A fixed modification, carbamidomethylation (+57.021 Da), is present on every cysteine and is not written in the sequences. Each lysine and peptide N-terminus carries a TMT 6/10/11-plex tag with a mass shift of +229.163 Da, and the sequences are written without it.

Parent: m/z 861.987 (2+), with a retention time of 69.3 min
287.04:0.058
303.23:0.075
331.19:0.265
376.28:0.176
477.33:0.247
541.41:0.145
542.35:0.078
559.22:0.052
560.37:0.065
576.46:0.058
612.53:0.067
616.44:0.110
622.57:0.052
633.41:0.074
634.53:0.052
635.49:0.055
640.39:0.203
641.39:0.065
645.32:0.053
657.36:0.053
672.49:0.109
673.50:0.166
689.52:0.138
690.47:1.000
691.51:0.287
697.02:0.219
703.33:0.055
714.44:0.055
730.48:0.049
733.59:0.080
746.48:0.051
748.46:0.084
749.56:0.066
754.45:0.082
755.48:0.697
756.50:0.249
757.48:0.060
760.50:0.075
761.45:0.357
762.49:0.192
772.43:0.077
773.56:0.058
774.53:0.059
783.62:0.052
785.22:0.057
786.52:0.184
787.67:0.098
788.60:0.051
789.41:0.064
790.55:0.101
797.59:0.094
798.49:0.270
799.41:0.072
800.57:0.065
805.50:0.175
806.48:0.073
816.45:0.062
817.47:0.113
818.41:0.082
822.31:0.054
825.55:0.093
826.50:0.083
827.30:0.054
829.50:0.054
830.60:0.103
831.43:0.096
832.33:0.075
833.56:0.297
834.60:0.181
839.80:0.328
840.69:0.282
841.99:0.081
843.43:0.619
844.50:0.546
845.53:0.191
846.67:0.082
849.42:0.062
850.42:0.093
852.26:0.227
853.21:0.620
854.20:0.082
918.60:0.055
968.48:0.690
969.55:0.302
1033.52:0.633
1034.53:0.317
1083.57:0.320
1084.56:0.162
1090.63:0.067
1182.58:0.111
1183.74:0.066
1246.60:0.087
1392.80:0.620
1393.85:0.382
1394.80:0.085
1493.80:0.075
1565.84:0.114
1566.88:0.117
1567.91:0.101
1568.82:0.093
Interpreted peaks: 376.28 = y1 +K, 477.33 = y2 +T, 576.46 = y3 +V, 633.41 = y4 +G, 690.47 = y5 +G, 805.50 = y6 +D, 968.48 = y7 +Y, 1083.57 = y8 +D, 1182.58 = y9 +V, 1392.80 = y11 +PL, 697.02 = y11^2+, 331.19 = b1 +T, 541.41 = b3 +PL, 640.39 = b4 +V, 755.48 = b5 +D, 918.60 = b6 +Y, 1033.52 = b7 +D, 1090.63 = b8 +G, 1246.60 = b10 +GV, 616.44 = y4-17, 672.49 = y5-18, 673.50 = y5-17, 303.23 = a1, 612.53 = a4, 853.21 = precursor-18^2+, 641.39 = b4 isotope, 691.51 = y5 isotope, 756.50 = b5 isotope, 806.48 = y6 isotope, 969.55 = y7 isotope, 1034.53 = b7 isotope, 1084.56 = y8 isotope, 1183.74 = y9 isotope, 1393.85 = y11 isotope
Candidates: {"TPLVDYDGGVTK": "99%"}
Elemental formula: C72[13C]8H129N15[15N]2O24
Calculated mass: 1721.9605 Da
Matched intensity: 54%
Cleavages seen: 10 of 11
Protein match: Oxalate decarboxylase (Synpcc7942_2388, Q31KK1)
Residues: 57-68
Observed mass: 1721.959 Da
Order not shown by the fragments: P2-L3

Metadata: The sample was taken from Synechococcus elongatus PCC 7942 = FACHB-805. Sample conditions: strain: PCC 7942; time: dawn; extract: soluble supernatant fraction. Proteins were digested with trypsin. Instrument used: Orbitrap Fusion Lumos. Fragmentation used: CID. MS2 resolution: low (0.5 m/z tolerance).